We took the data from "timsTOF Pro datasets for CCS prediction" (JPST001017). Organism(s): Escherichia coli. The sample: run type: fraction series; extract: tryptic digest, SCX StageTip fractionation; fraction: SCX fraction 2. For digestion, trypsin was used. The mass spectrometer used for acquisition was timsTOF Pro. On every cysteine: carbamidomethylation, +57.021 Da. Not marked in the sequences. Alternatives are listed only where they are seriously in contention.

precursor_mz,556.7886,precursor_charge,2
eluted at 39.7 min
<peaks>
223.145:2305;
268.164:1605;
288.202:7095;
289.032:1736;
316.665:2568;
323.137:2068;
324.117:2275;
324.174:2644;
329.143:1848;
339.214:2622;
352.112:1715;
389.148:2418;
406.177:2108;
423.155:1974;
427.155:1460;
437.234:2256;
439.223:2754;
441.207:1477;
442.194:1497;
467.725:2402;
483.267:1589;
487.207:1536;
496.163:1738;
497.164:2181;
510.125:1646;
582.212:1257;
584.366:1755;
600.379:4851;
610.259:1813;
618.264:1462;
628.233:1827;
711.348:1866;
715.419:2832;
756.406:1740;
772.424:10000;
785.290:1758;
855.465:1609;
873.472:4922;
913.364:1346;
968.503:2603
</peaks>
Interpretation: [-17.0265]-QQTGDNVVIR
Match confidence: 99%
Modifications: cyclisation to pyroglutamate on the N-terminus
Monoisotopic mass: 1111.5622 Da
Protein match: Sulfate-binding protein (sbp, P0AG78)
Location: 49-58
Organism: Escherichia coli
Measured neutral mass: 1111.563 Da
Fragment assignments:
y7: 772.424
y2: 288.202
y8: 873.472
y5: 600.379
b3-NH3: 324.117
y8(2+): 437.234
b3-H2O: 323.137
int DNV: 329.143
b5-NH3: 496.163
y8-H2O: 855.465